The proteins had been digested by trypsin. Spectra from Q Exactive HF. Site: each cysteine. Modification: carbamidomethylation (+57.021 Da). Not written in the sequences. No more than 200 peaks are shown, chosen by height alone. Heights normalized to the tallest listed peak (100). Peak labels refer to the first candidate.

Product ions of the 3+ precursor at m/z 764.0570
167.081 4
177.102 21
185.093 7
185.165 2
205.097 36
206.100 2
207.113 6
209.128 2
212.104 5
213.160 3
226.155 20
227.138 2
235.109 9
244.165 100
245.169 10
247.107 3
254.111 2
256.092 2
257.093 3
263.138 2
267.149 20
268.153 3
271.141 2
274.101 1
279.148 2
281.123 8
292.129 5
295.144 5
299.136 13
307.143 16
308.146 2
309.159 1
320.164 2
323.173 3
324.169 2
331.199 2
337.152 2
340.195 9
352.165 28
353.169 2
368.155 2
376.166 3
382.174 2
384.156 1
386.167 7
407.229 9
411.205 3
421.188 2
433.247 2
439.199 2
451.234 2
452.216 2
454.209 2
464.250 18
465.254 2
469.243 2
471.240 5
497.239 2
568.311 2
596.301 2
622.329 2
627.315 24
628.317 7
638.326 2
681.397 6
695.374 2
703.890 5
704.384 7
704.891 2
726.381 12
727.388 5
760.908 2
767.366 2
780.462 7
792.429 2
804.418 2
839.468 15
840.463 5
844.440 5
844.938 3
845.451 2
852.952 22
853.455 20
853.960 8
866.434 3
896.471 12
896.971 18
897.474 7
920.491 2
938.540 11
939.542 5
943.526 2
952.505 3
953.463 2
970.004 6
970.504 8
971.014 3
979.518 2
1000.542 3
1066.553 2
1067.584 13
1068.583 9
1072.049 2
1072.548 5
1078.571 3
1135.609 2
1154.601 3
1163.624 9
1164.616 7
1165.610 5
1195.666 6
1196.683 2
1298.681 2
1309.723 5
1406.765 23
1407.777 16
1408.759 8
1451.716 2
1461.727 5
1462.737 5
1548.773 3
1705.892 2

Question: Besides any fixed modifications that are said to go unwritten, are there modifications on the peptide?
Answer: No reportable modification.

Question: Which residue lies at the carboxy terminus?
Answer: Lysine (K)

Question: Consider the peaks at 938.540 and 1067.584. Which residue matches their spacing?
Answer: The residue mass of glutamate (E) is 129.043, which matches the gap of 129.044.

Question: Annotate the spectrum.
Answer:
m/z 244.17: y2 +PK
m/z 407.23: y3 +Y
m/z 464.25: y4 +G
m/z 627.32: y5 +Y
m/z 726.38: y6 +V
m/z 839.47: y7 +L
m/z 938.54: y8 +V
m/z 1067.58: y9 +E
m/z 1195.67: y10 +K
m/z 1309.72: y11 +N
m/z 1406.77: y12 +P
m/z 703.89: y12²⁺
m/z 760.91: y13²⁺ +N
m/z 804.42: y14²⁺ +S
m/z 852.95: y15²⁺ +P
m/z 896.47: y16²⁺ +S
m/z 970.00: y17²⁺ +F
m/z 1072.05: y19²⁺ +GF
m/z 205.10: b2 +FG
m/z 352.17: b3 +F
m/z 1451.72: b13
m/z 1072.55: b19²⁺
m/z 226.16: y2-H2O
m/z 227.14: y2-NH3
m/z 695.37: y12-NH3²⁺
m/z 844.44: y15-NH3²⁺
m/z 177.10: a2
m/z 324.17: a3
m/z 167.08: int SP-H2O
m/z 185.09: int SP
m/z 185.17: int VL-CO
m/z 207.11: int FS-CO
m/z 212.10: int NP
m/z 213.16: int VL
m/z 235.11: int FS
m/z 263.14: int VY
m/z 267.15: int FF-CO
m/z 281.12: int PSN-H2O
m/z 295.14: int FF
m/z 299.14: int PSN
m/z 382.17: int FFS
m/z 384.16: int YGY
m/z 386.17: int SPSN
m/z 433.25: int LVYG
m/z 439.20: int GFFS
m/z 469.24: int PNKE
m/z 568.31: int PNKEV
m/z 638.33: int PSNPNK
m/z 681.40: int PNKEVL
m/z 206.10: b2 iso1
m/z 245.17: y2 iso1
m/z 268.15: int FF-CO iso1
m/z 353.17: b3 iso1
m/z 465.25: y4 iso1
m/z 628.32: y5 iso1
m/z 727.39: y6 iso1
m/z 844.94: y15-NH3²⁺ iso1
m/z 853.46: y15²⁺ iso1
m/z 853.96: y15²⁺ iso2
m/z 896.97: y16²⁺ iso1
m/z 897.47: y16²⁺ iso2
m/z 939.54: y8 iso1
m/z 970.50: y17²⁺ iso1
m/z 971.01: y17²⁺ iso2
m/z 1068.58: y9 iso1
m/z 1407.78: y12 iso1

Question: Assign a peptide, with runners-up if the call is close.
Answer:
1. FGFFSPSNPNKEVLVYGYPK (prob. 99%)